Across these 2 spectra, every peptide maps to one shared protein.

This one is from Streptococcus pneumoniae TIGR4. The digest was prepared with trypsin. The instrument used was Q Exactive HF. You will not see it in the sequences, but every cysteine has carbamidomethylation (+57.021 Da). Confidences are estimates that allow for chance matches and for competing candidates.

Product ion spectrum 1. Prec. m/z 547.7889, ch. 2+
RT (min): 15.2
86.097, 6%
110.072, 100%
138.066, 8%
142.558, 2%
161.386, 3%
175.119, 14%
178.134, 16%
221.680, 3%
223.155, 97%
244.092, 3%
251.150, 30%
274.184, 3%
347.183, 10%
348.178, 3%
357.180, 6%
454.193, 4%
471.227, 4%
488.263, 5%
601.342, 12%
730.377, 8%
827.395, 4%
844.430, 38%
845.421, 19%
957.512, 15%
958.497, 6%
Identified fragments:
86.097: imm(L/I)
110.072: imm(H)
175.119: y1
223.155: a2
244.092: internal NE
251.150: b2
347.183: b3-18
357.180: y6-17^2
471.227: y4-17
488.263: y4
601.342: y5
730.377: y6
827.395: y7-17
844.430: y7
957.512: y8
Sequence: HINELNQAR
Assignment confidence: very strong

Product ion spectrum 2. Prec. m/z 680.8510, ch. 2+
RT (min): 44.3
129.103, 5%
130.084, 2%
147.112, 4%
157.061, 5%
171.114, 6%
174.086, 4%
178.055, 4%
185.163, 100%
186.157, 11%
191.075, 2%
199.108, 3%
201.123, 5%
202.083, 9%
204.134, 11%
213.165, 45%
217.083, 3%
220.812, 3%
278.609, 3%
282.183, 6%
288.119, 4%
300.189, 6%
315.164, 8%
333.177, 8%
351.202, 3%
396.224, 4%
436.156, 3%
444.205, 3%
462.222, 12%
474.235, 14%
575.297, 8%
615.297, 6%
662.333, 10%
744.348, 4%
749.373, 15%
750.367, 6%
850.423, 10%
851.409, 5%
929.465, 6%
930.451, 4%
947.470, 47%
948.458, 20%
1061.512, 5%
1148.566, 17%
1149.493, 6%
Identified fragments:
129.103: y1-18
130.084: y1-17
147.112: y1
171.114: internal PT-28
174.086: internal SN-28
185.163: a2
199.108: internal PT
201.123: internal IS
202.083: internal SN
204.134: y2
282.183: b3-18
300.189: b3
315.164: y3-18
333.177: y3
396.224: b4-18
444.205: y4-18
462.222: y4
474.235: y9^2
575.297: y5
615.297: internal PTSSLE
662.333: y6
749.373: y7
850.423: y8
929.465: y9-18
930.451: y9-17
947.470: y9
1061.512: y10
Sequence: VISNPTSSLEEGK
Assignment confidence: very strong

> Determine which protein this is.
Uncharacterized protein (SP_0785, A0A0H2UPI5).

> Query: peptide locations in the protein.
HINELNQAR (125-133), VISNPTSSLEEGK (378-390).

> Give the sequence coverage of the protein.
They cover 6% of the protein, 22 of its 399 residues.